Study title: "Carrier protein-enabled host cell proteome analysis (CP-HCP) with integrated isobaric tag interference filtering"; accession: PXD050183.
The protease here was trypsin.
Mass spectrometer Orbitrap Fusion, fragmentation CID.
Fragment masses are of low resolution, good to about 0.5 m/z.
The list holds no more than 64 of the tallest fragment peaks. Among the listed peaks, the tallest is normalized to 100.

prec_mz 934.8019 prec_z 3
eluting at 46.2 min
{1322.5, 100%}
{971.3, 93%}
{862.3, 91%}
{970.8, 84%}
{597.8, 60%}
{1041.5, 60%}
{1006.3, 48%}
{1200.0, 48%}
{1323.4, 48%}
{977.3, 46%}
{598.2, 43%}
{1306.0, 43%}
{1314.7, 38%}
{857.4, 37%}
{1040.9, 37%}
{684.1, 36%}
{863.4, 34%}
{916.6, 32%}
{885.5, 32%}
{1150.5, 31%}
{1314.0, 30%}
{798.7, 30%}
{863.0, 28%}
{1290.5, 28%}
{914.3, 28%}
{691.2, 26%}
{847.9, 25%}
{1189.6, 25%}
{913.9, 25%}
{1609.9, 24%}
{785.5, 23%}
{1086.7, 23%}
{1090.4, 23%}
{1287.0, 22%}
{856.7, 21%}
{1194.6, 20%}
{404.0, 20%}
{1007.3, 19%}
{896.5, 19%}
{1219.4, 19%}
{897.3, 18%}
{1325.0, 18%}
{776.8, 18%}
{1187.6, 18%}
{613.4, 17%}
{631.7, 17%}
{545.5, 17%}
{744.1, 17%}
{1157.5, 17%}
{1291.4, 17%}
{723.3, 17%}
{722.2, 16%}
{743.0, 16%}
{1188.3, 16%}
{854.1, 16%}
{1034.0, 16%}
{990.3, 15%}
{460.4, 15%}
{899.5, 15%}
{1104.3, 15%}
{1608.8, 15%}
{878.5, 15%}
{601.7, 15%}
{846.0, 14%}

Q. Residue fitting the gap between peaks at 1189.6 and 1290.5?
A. The two peaks differ by 100.9; this matches threonine (T), residue mass 101.0.

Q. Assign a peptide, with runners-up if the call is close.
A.
1) [+229.1629]-TEFDK[+229.1629]DNGFTVLDAC[+57.0215]QVNDR [0.99]

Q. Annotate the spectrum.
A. b13^2 = 971.3; y7 = 862.3; b6^2 = 597.8; y16^2 = 1041.5; b14^2 = 1006.3; b17^2 = 1200.0; y8 = 977.3; b19^2 = 1314.7; b11^2 = 857.4; b16^2 = 1150.5; y11 = 1290.5; b11-H2O^2 = 847.9; y10 = 1189.6; b12^2 = 913.9; b15^2 = 1086.7; y9 = 1090.4; b6 = 1194.6; y3 = 404.0; y11 M+1 = 1291.4; b4 = 722.2; y14 = 1608.8

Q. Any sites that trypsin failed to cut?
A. No cut occurred after K5, so the count is 1.